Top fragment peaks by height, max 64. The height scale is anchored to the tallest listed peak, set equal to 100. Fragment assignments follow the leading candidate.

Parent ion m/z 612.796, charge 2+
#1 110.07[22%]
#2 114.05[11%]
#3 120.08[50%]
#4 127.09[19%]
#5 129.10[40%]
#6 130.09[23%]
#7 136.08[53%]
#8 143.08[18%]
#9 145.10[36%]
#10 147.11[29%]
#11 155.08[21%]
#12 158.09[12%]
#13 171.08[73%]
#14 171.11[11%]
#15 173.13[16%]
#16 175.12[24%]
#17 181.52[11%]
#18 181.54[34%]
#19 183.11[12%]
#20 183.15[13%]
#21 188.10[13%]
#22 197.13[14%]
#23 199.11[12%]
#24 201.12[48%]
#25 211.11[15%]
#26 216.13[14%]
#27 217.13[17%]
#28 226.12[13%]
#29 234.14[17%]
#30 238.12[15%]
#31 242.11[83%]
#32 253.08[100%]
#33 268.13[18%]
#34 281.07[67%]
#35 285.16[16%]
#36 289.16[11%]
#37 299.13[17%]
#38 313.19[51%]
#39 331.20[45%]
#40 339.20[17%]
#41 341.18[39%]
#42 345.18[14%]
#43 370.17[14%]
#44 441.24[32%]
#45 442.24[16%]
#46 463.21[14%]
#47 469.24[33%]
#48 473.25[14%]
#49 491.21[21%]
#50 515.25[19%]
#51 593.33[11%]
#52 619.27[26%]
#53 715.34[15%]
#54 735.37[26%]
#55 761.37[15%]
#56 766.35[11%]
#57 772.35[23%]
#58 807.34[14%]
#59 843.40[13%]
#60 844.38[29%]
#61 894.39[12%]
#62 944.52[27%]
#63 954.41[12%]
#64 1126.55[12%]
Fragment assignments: y(1) +K at 147.11 | y(2) +S at 234.14 | y(3) +P at 331.20 | y(8) at 944.52 | b(2) +C[+39.9949]H at 281.07 | b(4) +PL at 491.21 | b(5) +Q at 619.27 | b(7) +FQ at 894.39 | y(1)-H2O at 129.10 | y(1)-NH3 at 130.09 | y(2)-H2O at 216.13 | y(3)-H2O at 313.19 | y(4)-H2O at 441.24 | a(2) at 253.08 | a(4) at 463.21 | int(PLQ) at 339.20 | H immonium at 110.07 | F immonium at 120.08
Matches:
#1 C[+39.9949]HPLQFQPSK: 75%
Neutral mass: 1223.577 Da

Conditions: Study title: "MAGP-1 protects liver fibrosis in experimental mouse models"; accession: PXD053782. The sample material stems from Mus musculus. Sample conditions: material: liver extracellular matrix scaffold; genotype: wild type (Mfap2+/+ littermate); treatment: carbon tetrachloride (CCl4) injection; time: 8 weeks of CCl4; extract: decellularized insoluble matrix, in-solution digest. Proteolytic enzyme: trypsin. Note that the data were acquired on LTQ Orbitrap Elite with HCD fragmentation.